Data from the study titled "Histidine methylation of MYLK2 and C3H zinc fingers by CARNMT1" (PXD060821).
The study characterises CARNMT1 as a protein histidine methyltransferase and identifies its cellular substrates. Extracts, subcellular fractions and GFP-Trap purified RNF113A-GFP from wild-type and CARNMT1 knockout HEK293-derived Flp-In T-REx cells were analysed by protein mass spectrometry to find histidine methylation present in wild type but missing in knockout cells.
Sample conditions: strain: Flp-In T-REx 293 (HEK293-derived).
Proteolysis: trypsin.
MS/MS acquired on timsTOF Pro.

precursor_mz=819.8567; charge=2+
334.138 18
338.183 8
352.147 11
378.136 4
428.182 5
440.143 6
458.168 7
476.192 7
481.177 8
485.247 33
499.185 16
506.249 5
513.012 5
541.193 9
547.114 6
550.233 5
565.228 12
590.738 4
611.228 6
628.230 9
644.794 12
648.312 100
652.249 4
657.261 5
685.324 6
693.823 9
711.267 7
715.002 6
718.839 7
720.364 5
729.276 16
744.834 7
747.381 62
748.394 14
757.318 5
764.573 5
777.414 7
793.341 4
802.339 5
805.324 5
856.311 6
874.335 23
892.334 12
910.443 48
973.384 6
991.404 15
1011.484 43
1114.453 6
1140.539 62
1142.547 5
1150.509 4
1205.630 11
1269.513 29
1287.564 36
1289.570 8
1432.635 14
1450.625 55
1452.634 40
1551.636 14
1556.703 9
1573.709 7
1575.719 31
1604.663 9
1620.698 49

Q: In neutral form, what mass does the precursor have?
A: 1637.699 Da. Working: subtract the proton mass 1.00728 from the m/z, then multiply by 2.

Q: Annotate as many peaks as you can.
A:
  338.183 y2
  485.247 y3
  648.312 y4
  747.381 y5
  910.443 y6
  1011.484 y7
  506.249 y7²⁺
  1140.539 y8
  1287.564 y9
  1450.625 y10
  352.147 b3
  499.185 b4
  628.230 b5
  729.276 b6
  892.334 b7
  991.404 b8
  1432.635 y10-H2O
  334.138 b3-H2O
  481.177 b4-H2O
  711.267 b6-H2O
  874.335 b7-H2O
  973.384 b8-H2O
  541.193 int(TYM(+15.99)E)

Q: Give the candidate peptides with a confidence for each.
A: STYM(+15.99)ETYVYFYR
Match confidence: high